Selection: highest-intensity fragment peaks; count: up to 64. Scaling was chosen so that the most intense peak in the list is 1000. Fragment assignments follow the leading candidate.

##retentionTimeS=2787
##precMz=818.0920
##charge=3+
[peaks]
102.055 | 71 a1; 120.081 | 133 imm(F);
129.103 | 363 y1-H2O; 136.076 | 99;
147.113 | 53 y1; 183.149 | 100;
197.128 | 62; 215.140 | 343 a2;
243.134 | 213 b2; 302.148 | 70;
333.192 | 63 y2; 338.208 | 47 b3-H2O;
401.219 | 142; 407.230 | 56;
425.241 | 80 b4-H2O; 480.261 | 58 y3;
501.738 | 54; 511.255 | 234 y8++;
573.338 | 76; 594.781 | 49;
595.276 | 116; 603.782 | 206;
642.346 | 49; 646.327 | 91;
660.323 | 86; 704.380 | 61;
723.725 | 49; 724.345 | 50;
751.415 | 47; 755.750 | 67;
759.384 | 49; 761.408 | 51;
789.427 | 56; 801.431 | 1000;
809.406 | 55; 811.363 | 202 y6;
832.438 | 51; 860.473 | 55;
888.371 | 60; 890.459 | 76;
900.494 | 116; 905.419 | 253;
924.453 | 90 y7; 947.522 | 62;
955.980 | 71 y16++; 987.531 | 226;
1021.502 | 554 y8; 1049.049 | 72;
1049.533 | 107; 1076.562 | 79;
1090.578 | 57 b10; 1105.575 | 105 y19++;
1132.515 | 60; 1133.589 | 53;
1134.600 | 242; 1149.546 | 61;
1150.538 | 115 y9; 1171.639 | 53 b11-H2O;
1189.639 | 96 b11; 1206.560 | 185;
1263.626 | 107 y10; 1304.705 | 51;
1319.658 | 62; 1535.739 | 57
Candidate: EILSVTFKDGVLEPLSEDFWK
Reliability: 99%
PTMs: none | Molecular formula: C115H174N24O35 | Precursor mass error: -1.3 ppm | Backbone bonds with an ion: 11 of 20 | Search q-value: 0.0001 | Taxon: Methanococcus maripaludis | Order not fixed by the main ion series: E1-I2, L3-V5, T6-G10, S16-D18
Likely also present: QDLRDNYPFGIFSVPMGEIVR (3+), giving 573.338: y5; 704.380: y6; 801.431: y7; 900.494: y8; 987.531: y9; 1134.600: y10; 1206.560: b10; 1304.705: y12

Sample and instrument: Species listed for the study: Nitratidesulfovibrio vulgaris str. Hildenborough and Methanococcus maripaludis S2. Experimental condition: treatment: monoculture; material: whole cells; medium: CCMA medium, anaerobic, 37 °C; time: stationary phase. Protease for the digest: trypsin. The spectra come from Orbitrap Exploris 480, and fragmentation was by HCD.